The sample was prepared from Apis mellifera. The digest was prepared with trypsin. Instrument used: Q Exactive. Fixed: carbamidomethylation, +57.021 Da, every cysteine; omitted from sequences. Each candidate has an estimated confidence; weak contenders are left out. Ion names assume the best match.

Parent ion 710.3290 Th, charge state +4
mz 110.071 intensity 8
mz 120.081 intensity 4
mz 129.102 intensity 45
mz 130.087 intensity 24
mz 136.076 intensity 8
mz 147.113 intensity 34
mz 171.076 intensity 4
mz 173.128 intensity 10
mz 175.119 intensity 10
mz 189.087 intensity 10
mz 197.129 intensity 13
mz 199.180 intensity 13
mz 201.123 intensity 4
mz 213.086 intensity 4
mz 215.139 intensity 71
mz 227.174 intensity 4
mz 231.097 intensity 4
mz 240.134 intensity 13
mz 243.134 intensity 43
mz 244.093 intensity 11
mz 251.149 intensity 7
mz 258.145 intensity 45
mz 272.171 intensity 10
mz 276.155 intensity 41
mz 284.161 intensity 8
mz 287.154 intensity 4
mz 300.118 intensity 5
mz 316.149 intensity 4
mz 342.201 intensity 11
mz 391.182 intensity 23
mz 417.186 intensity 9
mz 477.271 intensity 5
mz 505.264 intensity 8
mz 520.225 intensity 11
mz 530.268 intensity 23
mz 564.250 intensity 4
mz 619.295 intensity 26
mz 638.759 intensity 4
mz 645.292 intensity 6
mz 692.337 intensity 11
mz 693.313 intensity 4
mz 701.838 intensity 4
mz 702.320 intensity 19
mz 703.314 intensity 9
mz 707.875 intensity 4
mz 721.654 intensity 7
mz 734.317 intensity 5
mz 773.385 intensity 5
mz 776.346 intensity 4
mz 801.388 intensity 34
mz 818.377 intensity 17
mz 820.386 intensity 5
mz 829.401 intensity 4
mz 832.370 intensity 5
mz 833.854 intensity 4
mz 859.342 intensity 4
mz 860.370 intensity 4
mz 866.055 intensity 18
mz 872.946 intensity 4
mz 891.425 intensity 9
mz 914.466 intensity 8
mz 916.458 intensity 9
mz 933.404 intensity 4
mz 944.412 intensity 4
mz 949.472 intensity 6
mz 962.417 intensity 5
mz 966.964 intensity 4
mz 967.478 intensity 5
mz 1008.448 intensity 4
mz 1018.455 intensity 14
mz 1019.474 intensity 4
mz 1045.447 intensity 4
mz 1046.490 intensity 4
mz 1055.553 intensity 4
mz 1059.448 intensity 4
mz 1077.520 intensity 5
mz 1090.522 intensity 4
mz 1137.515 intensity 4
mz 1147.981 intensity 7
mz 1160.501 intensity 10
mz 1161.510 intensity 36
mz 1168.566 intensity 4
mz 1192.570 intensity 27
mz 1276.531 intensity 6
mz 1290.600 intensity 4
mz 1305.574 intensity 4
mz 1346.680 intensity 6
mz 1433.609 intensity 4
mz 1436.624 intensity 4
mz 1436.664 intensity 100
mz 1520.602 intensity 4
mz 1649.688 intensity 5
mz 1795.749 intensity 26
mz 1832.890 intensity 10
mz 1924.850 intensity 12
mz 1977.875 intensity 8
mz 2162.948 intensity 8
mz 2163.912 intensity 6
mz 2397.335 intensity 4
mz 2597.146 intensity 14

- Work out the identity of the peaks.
  y1 +K 147.113
y2 +E 276.155
y3 +D 391.182
y4 +E 520.225
y5 +V 619.295
y6 +D 734.317
y9 +GNI 1018.455
y11^2 +RD 645.292
y12 +F 1436.664
y13^2 +D 776.346
y14^2 +D 833.854
y15 +E 1795.749
y16^2 +K 962.417
y19^2 +DQQ 1147.981
y21^3 +SI 832.370
y22^3 +T 866.055
b2 +IE 243.134
b18^3 702.320
y1-H2O 129.102
y1-NH3 130.087
y2-H2O 258.145
y7-H2O 829.401
y8-NH3 944.412
y14-NH3 1649.688
y18-NH3 2162.948
b12-NH3^2 693.313
a2 215.139
internal TS-H2O 171.076
internal SI-CO 173.128
internal TS 189.087
internal SI 201.123
internal ET-H2O 213.086
internal ET 231.097
internal DQ 244.093
internal SID 316.149
immonium F 120.081

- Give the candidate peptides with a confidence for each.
  * IETSIDQQKEDDFRDGNIDVEDEK (confidence 99%)